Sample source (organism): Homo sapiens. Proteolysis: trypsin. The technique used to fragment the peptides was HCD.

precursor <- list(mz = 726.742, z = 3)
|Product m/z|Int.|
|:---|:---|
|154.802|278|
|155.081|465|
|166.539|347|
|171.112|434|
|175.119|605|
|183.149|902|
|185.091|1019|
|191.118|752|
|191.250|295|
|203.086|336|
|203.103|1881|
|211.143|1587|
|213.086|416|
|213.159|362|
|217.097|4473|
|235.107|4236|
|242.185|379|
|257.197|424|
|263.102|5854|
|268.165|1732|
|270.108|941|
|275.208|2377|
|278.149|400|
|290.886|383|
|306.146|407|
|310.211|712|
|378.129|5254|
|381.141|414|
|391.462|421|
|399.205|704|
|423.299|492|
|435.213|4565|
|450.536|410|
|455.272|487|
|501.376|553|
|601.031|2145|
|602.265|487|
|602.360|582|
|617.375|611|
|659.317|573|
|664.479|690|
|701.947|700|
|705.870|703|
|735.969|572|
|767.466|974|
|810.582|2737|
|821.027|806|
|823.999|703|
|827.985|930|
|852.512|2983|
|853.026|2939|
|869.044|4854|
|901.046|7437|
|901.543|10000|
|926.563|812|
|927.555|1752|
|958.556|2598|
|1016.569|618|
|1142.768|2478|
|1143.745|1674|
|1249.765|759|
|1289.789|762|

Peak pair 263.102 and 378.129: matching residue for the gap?
Measured gap 115.027 versus residue mass 115.027: a match to aspartate (D).

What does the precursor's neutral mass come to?
Neutral mass: 2177.204 Da; formula: (m/z − 1.00728) × 3.

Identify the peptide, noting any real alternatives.
FDDPGLMLM[+15.9949]GFKPLVLLKK
Confidence in the match: high
Alternatives: -

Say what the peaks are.
155.081 is internal PG | 171.112 is internal GL | 183.149 is internal PL-CO | 185.091 is internal DP-CO | 211.143 is internal PL | 213.086 is internal DP | 213.159 is internal LV | 235.107 is a2 | 242.185 is internal LK | 257.197 is y2-H2O | 263.102 is b2 | 268.165 is internal PGL | 270.108 is internal DPG | 275.208 is y2 | 310.211 is internal PLV | 378.129 is b3 | 399.205 is internal PGLM | 423.299 is internal PLVL | 501.376 is y4 | 601.031 is y16+++ | 664.479 is internal PLVLLK | 701.947 is y12++ | 767.466 is y13++ | 810.582 is y7 | 852.512 is y15++ | 869.044 is y16-CH4SO++ | 901.046 is y16++ | 901.543 is y16++ 13C | 926.563 is y17-CH4SO++ | 958.556 is y17++ | 1142.768 is y10 | 1289.789 is y11